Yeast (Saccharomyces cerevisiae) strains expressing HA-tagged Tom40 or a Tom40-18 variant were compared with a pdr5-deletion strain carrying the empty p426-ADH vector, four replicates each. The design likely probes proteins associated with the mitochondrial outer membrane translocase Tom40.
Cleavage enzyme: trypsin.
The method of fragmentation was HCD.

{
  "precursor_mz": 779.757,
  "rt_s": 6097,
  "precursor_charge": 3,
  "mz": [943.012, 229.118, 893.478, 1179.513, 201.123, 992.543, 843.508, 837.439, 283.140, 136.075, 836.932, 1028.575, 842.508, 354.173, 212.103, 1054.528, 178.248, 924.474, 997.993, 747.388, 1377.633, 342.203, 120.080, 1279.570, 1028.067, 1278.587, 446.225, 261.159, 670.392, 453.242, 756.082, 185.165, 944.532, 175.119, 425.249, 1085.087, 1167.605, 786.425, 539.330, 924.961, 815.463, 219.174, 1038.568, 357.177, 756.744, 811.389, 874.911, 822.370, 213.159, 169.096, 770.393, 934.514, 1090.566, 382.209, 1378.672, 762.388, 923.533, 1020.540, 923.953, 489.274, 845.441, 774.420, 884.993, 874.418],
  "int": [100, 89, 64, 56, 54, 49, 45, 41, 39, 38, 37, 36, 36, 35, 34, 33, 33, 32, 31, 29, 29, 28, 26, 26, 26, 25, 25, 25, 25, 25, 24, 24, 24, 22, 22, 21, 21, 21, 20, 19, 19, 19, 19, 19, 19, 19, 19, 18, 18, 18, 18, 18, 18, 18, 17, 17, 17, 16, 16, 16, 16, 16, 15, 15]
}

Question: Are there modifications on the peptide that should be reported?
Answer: Modifications to report: none.

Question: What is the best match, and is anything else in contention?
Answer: APNAVVITFEKEDHTLGNLIR, 99%

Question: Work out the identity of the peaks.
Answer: 943.012 y16++, 893.478 y15++, 992.543 y17++, 837.439 y14++ iso1, 283.140 b3, 836.932 y14++, 1028.575 y18++ iso1, 354.173 b4, 120.080 immonium F, 1028.067 y18++, 453.242 b5, 756.082 y20+++, 175.119 y1, 425.249 a5, 1085.087 y19++, 1167.605 y10, 786.425 y13++, 1038.568 y9, 169.096 b2, 934.514 y16-NH3++, 382.209 internal PNAV, 923.533 y8, 1020.540 y9-H2O
Probably mixed in: VELFVQEIVVSEEDSEKNNK, charge 3, m/z 779.06; its peaks: 229.118 b2, 342.203 b3, 845.441 b7, 1179.513 y10, 1278.587 y11